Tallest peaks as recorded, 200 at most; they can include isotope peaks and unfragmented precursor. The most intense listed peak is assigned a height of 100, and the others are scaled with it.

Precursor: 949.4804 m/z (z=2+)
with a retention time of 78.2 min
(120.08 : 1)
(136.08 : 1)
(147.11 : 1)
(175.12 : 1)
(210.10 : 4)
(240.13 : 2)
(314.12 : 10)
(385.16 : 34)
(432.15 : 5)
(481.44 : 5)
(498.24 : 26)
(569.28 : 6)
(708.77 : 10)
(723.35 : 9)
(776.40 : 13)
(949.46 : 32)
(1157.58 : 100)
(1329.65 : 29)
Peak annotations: y15 1157.58; b4 385.16; b5 498.24; y10 776.40; b3 314.12; b8-H2O 723.35; b6 569.28; APA internal 240.13; y1 147.11
Match: C(+39.99)VAALATAPAAAAAAAAGSGGSK
Certainty: 0.40
Runners-up: anything else, 0.60
Precursor neutral mass: 1896.946 Da

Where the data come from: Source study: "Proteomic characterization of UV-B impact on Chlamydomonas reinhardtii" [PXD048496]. Sample: Chlamydomonas reinhardtii. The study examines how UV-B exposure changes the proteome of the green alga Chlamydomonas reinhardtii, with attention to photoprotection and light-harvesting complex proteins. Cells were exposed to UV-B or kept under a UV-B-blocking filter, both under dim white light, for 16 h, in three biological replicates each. Proteins were cut into peptides with trypsin. Instrument of acquisition: Q Exactive HF.